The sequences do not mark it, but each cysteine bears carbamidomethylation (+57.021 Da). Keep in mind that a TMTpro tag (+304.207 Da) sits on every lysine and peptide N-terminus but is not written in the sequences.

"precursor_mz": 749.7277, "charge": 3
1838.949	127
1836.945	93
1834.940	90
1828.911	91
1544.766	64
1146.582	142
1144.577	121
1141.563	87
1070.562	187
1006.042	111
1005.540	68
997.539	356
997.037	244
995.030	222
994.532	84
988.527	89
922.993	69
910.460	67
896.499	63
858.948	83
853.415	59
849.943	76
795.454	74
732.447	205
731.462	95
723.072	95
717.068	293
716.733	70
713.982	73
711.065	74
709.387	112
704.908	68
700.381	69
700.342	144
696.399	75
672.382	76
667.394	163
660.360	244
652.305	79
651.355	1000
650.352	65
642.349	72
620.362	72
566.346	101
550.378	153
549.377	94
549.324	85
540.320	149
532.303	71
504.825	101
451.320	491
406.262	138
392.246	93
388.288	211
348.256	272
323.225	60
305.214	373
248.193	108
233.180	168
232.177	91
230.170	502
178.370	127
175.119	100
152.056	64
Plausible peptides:
#1 TGS[+79.9663]KDSSTQTDK | secure, 98%
Molecular formula: C72[13C]21H159N18[15N]6O36P | Calculated monoisotopic mass: 2246.1613 Da | Mass error: -0.0 ppm | Cleavages seen: 7 of 11 | Source protein: Angiomotin-like protein 1 (Amotl1, Q9D4H4) | Position in protein: 882-893 | Residues whose order the peaks leave open: G2-D5
Annotation:
1838.949	127 <n/a>
1836.945	93 <n/a>
1834.940	90 <n/a>
1828.911	91 <n/a>
1544.766	64 <n/a>
1146.582	142 <n/a>
1144.577	121 <n/a>
1141.563	87 <n/a>
1070.562	187 <y7>
1006.042	111 <n/a>
1005.540	68 <n/a>
997.539	356 <n/a>
997.037	244 <n/a>
995.030	222 <n/a>
994.532	84 <n/a>
988.527	89 <n/a>
922.993	69 <n/a>
910.460	67 <n/a>
896.499	63 <y5>
858.948	83 <n/a>
853.415	59 <n/a>
849.943	76 <b11-H3PO4^2+>
795.454	74 <y4>
732.447	205 <n/a>
731.462	95 <n/a>
723.072	95 <n/a>
717.068	293 <precursor-H3PO4^3+>
716.733	70 <n/a>
713.982	73 <n/a>
711.065	74 <n/a>
709.387	112 <n/a>
704.908	68 <n/a>
700.381	69 <n/a>
700.342	144 <n/a>
696.399	75 <n/a>
672.382	76 <n/a>
667.394	163 <y3>
660.360	244 <n/a>
652.305	79 <n/a>
651.355	1000 <n/a>
650.352	65 <n/a>
642.349	72 <n/a>
620.362	72 <n/a>
566.346	101 <y2>
550.378	153 <n/a>
549.377	94 <n/a>
549.324	85 <y2-NH3>
540.320	149 <b5-H3PO4^2+>
532.303	71 <b3-H3PO4>
504.825	101 <n/a>
451.320	491 <y1>
406.262	138 <b1>
392.246	93 <n/a>
388.288	211 <n/a>
348.256	272 <n/a>
323.225	60 <n/a>
305.214	373 <whole tag>
248.193	108 <n/a>
233.180	168 <n/a>
232.177	91 <n/a>
230.170	502 <n/a>
178.370	127 <n/a>
175.119	100 <n/a>
152.056	64 <n/a>

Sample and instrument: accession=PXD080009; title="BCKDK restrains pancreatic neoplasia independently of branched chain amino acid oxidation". In terms of species, the sample is from Mus musculus. Conditions of this sample: material: pancreas tissue; extract: phosphopeptide enrichment (Fe-NTA). Proteolytic enzyme: trypsin. The mass spectrometer used was Orbitrap Fusion Lumos, with HCD as the fragmentation method.